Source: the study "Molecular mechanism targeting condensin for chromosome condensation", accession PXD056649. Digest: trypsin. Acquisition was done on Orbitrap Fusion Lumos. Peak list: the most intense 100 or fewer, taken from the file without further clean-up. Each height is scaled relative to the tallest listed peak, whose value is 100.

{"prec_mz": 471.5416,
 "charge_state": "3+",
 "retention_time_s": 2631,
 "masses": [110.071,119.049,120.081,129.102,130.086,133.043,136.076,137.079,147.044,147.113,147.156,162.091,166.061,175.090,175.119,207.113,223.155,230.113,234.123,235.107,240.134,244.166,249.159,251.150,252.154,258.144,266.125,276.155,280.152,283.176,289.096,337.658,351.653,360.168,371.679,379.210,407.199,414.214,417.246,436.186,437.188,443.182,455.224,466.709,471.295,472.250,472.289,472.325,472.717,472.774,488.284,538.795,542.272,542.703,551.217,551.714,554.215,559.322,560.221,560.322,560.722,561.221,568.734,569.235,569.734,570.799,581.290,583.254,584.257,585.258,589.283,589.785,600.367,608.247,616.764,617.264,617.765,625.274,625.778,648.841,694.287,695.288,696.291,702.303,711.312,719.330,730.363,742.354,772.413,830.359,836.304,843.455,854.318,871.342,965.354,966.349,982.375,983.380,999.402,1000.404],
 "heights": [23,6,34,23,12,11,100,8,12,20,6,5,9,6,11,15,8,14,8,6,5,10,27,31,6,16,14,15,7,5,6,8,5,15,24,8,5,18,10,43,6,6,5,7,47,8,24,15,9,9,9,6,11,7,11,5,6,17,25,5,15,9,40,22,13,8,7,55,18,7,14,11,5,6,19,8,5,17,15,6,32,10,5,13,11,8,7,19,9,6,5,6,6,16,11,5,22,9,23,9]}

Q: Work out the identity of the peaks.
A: H immonium 110.071, F immonium 120.081, y1-H2O 129.102, y1-NH3 130.086, C(cam) immonium 133.043, Y immonium 136.076, Y immonium isotope 137.079, y1 147.113, int IH-CO 223.155, a2 249.159, int IH 251.150, int IH isotope 252.154, y2-H2O 258.144, int HQ 266.125, y2 276.155, int QC[+57.0215] 289.096, b5++ 351.653, int IHQ 379.210, b3 414.214, y3 436.186, y3 isotope 437.188, b4 542.272, int HQC[+57.0215]Q 554.215, y8++ 568.734, y8++ isotope 569.235, y8++ 2nd isotope 569.734, y4 583.254, y4 isotope 584.257, y4 2nd isotope 585.258, y9-NH3++ 616.764, y9-NH3++ isotope 617.264, y9-NH3++ 2nd isotope 617.765, y9++ 625.274, y9++ isotope 625.778, y5-NH3 694.287, y5-NH3 isotope 695.288, y5-NH3 2nd isotope 696.291, b5 702.303, y5 711.312, b6 830.359, y6-NH3 854.318, y6 871.342, y7-NH3 982.375, y7-NH3 isotope 983.380, y7 999.402, y7 isotope 1000.404

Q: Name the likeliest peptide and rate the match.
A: YIHQC[+57.0215]QFC[+57.0215]EK
P(correct): 99%
Close rivals: none found

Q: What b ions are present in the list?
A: b3, b4, b5 and b6.

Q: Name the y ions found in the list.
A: y1, y2, y3, y4, y5, y6, y7, y8 and y9.

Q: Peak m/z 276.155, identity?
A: Assignment for m/z 276.155: y2, i.e. the last 2 residues (EK), charge 1+.

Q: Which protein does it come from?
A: Transcriptional activator/repressor MOT3 (MOT3, P54785), residues 344 to 353.